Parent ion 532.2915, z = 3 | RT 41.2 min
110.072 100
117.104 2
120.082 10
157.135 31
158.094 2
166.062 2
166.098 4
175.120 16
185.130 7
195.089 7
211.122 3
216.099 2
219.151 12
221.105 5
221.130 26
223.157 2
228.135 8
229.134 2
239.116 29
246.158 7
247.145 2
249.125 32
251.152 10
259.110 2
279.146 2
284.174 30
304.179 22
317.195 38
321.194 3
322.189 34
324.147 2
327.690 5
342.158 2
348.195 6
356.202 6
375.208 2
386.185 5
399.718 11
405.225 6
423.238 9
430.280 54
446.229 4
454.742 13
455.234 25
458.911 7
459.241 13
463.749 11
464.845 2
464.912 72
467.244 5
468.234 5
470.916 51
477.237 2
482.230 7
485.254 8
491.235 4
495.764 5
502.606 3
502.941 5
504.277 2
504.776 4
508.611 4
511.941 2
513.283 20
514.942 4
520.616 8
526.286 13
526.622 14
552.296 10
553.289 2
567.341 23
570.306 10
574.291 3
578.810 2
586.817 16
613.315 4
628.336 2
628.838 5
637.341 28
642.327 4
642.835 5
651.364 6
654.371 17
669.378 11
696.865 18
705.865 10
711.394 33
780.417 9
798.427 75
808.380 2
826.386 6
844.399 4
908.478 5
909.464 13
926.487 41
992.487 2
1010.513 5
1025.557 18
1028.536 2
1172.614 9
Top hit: AIHTFVQSGSHLAAR [0.99]
Modified residues: none
Molecular formula: C70H111N23O20
Error: +9.5 ppm
Share of listed intensity explained: 82%
Cleavages seen: 14 of 14
Source protein: Catalase (CAT, P04040)
Residues: 508-522
Species: Homo sapiens
Neutral mass: 1593.853 Da
Order not fixed by the main ion series: none
Peak identities: immonium H (110.072); immonium F (120.082); a2 (157.135); y1-17 (158.094); y1 (175.120); b2 (185.130); int. HT-28 (211.122); int. QS (216.099); int. FV-28 (219.151); int. HT-18 (221.105); int. TF-28 (221.130); int. IH-28 (223.157); int. VQ (228.135); y2-17 (229.134); int. HT (239.116); y2 (246.158); int. FV (247.145); int. TF (249.125); int. IH (251.152); y5^2 (284.174); b3-18 (304.179); y3 (317.195); b3 (322.189); y6^2 (327.690); int. TFV (348.195); y7^2 (356.202); int. FVQ (375.208); int. HTF (386.185); y8^2 (399.718); b4-18 (405.225); b4 (423.238); y4 (430.280); y9-18^2 (454.742); y9-17^2 (455.234); y9^2 (463.749); y13^3 (470.916); int. HTFV (485.254); y10-18^2 (504.277); y14^3 (508.611); y10^2 (513.283); parent-18^3 (526.286); parent-18^3 isotope (526.622); b5-18 (552.296); y5 (567.341); b5 (570.306); b11-18^2 (574.291); y11^2 (586.817); y12-18^2 (628.336); y12^2 (637.341); b6-18 (651.364); y6 (654.371); b6 (669.378); y13-18^2 (696.865); y13^2 (705.865); y7 (711.394); b7-17 (780.417); y8 (798.427); y9-18 (908.478); y9-17 (909.464); y9 (926.487); b10-18 (1010.513); y10 (1025.557)

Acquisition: Taxon: Homo sapiens. Precursors were fragmented using HCD.